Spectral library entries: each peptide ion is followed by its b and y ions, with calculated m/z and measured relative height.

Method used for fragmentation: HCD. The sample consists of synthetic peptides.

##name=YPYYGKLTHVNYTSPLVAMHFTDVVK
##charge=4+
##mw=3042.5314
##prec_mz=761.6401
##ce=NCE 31
1443.7665	10 "y13"
1356.7344	23 "y12"
1146.5975	19 "y10"
1047.5292	65 "y9"
1029.5275	14 "y18²⁺"
976.4921	41 "y8"
949.4778	32 "b16²⁺"
928.4790	31 "y24³⁺"
911.4638	34 "y16²⁺"
900.4370	30 "b23³⁺"
874.1246	41 "y23³⁺"
854.4424	23 "y15²⁺"
845.4516	81 "y7"
844.4094	38 "b14²⁺"
819.7701	30 "y22³⁺"
772.9107	32 "y14²⁺"
772.3665	9 "b6"
750.3695	16 "b12²⁺"
722.3868	34 "y13²⁺"
720.3700	8 "y19³⁺"
708.3926	58 "y6"
678.8708	63 "y12²⁺"
668.8379	12 "b11²⁺"
630.3445	8 "y11²⁺"
611.8164	19 "b10²⁺"
573.8024	20 "y10²⁺"
562.2822	14 "b9²⁺"
561.3243	32 "y5"
524.2682	32 "y9²⁺"
488.7497	19 "y8²⁺"
460.2766	6 "y4"
424.1867	31 "b3"
423.2294	46 "y7²⁺"
345.2496	37 "y3"
261.1234	87 "b2"
246.1812	39 "y2"
173.1284	13 "y3²⁺"
147.1128	100 "y1"

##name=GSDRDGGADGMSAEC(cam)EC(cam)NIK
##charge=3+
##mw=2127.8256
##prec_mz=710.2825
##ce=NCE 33
1306.4965	6 "b14"
1177.4539	5 "b13"
1110.4554	49 "y9"
1106.4167	13 "b12"
1023.4234	41 "y8"
1019.3847	38 "b11"
952.3863	67 "y7"
935.3798	11 "y17²⁺"
888.3442	100 "b10"
831.3228	56 "b9"
823.3437	91 "y6"
716.2958	21 "b8"
663.3130	39 "y5"
553.7120	5 "b12²⁺"
534.2704	38 "y4"
531.2158	10 "b5"
476.6968	3 "y7²⁺"
444.6758	14 "b10²⁺"
416.1650	4 "b9²⁺"
412.1755	16 "y6²⁺"
374.2398	18 "y3"
260.1969	4 "y2"
147.1128	35 "y1"

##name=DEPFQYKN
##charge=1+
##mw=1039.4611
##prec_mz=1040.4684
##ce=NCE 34
925.4414	13 "y7"
908.4149	3 "b7"
796.3988	100 "y6"
780.3199	29 "b6"
699.3461	14 "y5"
617.2566	53 "b5"
552.2776	32 "y4"
489.1980	44 "b4"
424.2191	66 "y3"
342.1296	82 "b3"
261.1557	87 "y2"
245.0768	73 "b2"
133.0608	3 "y1"

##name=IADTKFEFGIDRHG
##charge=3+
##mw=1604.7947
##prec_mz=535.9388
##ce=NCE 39
1205.6062	6 "y10"
1077.5112	100 "y9"
930.4428	67 "y8"
805.4091	3 "b7"
801.4002	79 "y7"
746.8626	11 "y13²⁺"
711.3441	6 "y12²⁺"
654.3318	90 "y6"
653.8306	11 "y11²⁺"
603.3067	17 "y10²⁺"
597.3104	17 "y5"
539.2593	4 "y9²⁺"
484.2263	37 "y4"
401.2037	9 "y7²⁺"
401.2031	9 "b4"
369.1993	57 "y3"
327.6695	5 "y6²⁺"
300.1554	16 "b3"
299.1588	4 "y5²⁺"
213.0982	27 "y2"
185.1284	32 "b2"

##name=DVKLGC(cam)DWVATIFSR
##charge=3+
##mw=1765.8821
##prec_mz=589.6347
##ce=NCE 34
1144.5455	1 "b10"
1073.5084	2 "b9"
979.5359	5 "y8"
974.4400	14 "b8"
793.4567	23 "y7"
788.3607	28 "b7"
776.9007	3 "y13²⁺"
694.3882	100 "y6"
673.3338	5 "b6"
623.3511	45 "y5"
572.7764	1 "b10²⁺"
537.2579	1 "b9²⁺"
522.3035	21 "y4"
513.3031	2 "b5"
487.7237	7 "b8²⁺"
456.2816	6 "b4"
409.2194	33 "y3"
394.6840	1 "b7²⁺"
347.6978	1 "y6²⁺"
343.1976	3 "b3"
312.1792	1 "y5²⁺"
262.1510	6 "y2"
261.6554	2 "y4²⁺"
215.1026	11 "b2"
175.1190	12 "y1"

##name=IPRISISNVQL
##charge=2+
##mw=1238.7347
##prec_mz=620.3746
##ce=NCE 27
1126.6578	3 "y10"
1108.6473	7 "b10"
1029.6051	1 "y9"
980.5887	100 "b9"
881.5203	68 "b8"
873.5040	1 "y8"
767.4774	11 "b7"
680.4454	17 "b6"
567.3613	6 "b5"
563.8326	5 "y10²⁺"
560.3038	3 "y5"
554.8273	38 "b10²⁺"
490.7980	36 "b9²⁺"
480.3293	3 "b4"
473.2718	2 "y4"
441.2638	29 "b8²⁺"
384.2423	1 "b7²⁺"
367.2452	3 "b3"
359.2289	5 "y3"
260.1605	35 "y2"
211.1441	1 "b2"
132.1019	3 "y1"

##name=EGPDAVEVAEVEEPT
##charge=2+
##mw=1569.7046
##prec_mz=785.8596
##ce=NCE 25
1354.6008	20 "b13"
1225.5583	11 "b12"
1096.5157	11 "b11"
1002.4626	1 "y9"
997.4473	12 "b10"
873.4200	1 "y8"
868.4047	8 "b9"
797.3676	13 "b8"
774.3516	3 "y7"
703.3145	2 "y6"
698.2991	7 "b7"
574.2719	3 "y5"
569.2566	7 "b6"
475.2035	2 "y4"
470.1881	2 "b5"
346.1609	8 "y3"
217.1183	100 "y2"
120.0655	4 "y1"

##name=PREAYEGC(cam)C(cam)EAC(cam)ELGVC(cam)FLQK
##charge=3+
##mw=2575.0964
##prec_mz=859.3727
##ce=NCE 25
1612.5825	4 "b13"
1323.5093	11 "b11"
1253.6017	28 "y10"
1252.4722	10 "b10"
1093.5710	21 "y9"
964.5284	37 "y8"
963.3989	9 "b8"
941.3818	10 "b16²⁺"
891.8477	13 "b15²⁺"
863.3369	32 "b14²⁺"
851.4444	100 "y7"
806.7949	63 "b13²⁺"
803.3682	8 "b7"
794.4229	17 "y6"
746.3468	20 "b6"
742.2736	17 "b12²⁺"
695.3545	33 "y5"
662.2582	31 "b11²⁺"
626.7397	27 "b10²⁺"
617.3042	10 "b5"
562.2184	8 "b9²⁺"
535.3239	9 "y4"
482.7679	5 "y8²⁺"
388.2554	8 "y3"
275.1714	13 "y2"
254.1611	4 "b2"
147.1128	10 "y1"

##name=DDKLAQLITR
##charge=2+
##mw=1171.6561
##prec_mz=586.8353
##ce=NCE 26
998.5517	2 "b9"
942.6095	2 "y8"
897.5040	4 "b8"
814.5145	68 "y7"
784.4199	3 "b7"
701.4304	100 "y6"
671.3359	3 "b6"
630.3933	31 "y5"
543.2773	11 "b5"
529.3218	51 "y9²⁺"
502.3347	15 "y4"
472.2402	34 "b4"
471.8084	45 "y8²⁺"
389.2507	10 "y3"
359.1561	14 "b3"
276.1666	8 "y2"
231.0612	1 "b2"
175.1190	5 "y1"

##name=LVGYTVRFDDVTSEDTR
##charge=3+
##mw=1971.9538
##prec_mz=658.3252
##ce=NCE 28
1184.5066	1 "y10"
1166.5841	2 "b10"
1037.4382	1 "y9"
930.4421	11 "y16²⁺"
922.4113	2 "y8"
880.9080	100 "y15²⁺"
852.3972	5 "y14²⁺"
849.4045	1 "b15²⁺"
807.3843	3 "y7"
770.8655	9 "y13²⁺"
720.3417	2 "y12²⁺"
708.3159	5 "y6"
670.8075	1 "y11²⁺"
607.2682	4 "y5"
583.7957	1 "b10²⁺"
520.2361	1 "y4"
391.1936	1 "y3"
354.6616	1 "y6²⁺"
304.1377	1 "y5²⁺"
276.1666	13 "y2"
270.1812	2 "b3"
213.1598	12 "b2"
175.1190	1 "y1"